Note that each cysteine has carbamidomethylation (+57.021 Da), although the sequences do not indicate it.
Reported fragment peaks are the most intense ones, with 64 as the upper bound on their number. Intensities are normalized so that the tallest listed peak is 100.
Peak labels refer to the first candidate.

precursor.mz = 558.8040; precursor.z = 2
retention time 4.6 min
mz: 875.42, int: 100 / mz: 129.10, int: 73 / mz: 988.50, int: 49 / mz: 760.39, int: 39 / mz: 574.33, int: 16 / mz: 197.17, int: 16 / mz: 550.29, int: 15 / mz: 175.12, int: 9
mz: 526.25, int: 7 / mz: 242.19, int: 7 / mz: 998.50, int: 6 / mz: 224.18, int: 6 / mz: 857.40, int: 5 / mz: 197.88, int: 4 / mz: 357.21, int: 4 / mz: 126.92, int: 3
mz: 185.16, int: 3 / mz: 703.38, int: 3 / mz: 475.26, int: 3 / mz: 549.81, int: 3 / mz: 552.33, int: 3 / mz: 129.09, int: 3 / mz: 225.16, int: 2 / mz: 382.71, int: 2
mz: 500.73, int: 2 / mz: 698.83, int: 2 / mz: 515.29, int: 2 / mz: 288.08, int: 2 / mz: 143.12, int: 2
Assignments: y8 (875.42), y9 (988.50), y7 (760.39), y5 (574.33), precursor-NH3++ (550.29), y1 (175.12), b5-NH3 (526.25), b2 (242.19), b2-H2O (224.18), y8-H2O (857.40), b3 (357.21), y6 (703.38), y4 (475.26), b2-NH3 (225.16)
What it could be:
#1 KIDGEVQTAR 99%
PTMs: none
Chemical formula: C46H81N15O17
Calculated monoisotopic mass: 1115.5935 Da
Mass error: -0.0 ppm
Residues whose order the peaks leave open: Q7-A9

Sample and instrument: Enzyme: trypsin. MS/MS fragmentation: HCD.